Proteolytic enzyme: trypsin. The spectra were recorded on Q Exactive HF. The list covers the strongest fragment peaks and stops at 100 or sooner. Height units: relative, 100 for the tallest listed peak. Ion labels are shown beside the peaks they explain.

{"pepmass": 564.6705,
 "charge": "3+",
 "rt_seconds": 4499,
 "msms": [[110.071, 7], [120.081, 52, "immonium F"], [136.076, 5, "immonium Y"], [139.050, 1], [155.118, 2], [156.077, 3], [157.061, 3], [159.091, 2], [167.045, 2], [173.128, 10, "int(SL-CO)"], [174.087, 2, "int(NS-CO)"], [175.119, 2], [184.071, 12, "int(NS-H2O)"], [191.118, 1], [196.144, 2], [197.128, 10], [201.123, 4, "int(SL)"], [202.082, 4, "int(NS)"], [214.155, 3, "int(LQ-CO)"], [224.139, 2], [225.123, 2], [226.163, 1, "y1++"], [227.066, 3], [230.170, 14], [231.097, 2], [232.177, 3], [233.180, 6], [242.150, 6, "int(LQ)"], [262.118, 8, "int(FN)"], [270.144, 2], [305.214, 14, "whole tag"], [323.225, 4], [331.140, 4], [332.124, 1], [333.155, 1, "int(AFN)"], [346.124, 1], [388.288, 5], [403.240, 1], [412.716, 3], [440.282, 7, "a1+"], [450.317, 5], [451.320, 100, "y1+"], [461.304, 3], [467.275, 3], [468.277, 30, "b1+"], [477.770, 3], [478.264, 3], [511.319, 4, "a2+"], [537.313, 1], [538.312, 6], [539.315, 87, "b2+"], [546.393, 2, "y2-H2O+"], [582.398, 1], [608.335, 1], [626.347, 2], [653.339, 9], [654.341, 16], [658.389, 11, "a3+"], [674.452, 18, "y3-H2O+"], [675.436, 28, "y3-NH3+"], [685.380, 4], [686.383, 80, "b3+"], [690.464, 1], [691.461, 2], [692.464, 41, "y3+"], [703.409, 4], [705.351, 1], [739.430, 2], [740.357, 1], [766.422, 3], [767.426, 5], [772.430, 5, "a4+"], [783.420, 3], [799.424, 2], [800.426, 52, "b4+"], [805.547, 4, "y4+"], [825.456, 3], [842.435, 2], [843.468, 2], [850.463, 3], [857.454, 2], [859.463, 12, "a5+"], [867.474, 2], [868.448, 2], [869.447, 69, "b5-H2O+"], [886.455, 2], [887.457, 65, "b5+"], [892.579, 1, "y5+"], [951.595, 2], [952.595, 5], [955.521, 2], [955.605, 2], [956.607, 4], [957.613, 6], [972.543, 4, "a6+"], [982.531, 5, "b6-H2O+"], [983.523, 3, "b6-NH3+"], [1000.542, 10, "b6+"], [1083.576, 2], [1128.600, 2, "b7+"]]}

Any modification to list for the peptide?
Yes, list a TMTpro tag on the N-terminus and a TMTpro tag on K9.

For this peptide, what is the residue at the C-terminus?
K, lysine.

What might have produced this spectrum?
(tmtpro)-YAFNSLQLK(tmtpro)
Reliability: 99%
Lower-ranked matches: nothing close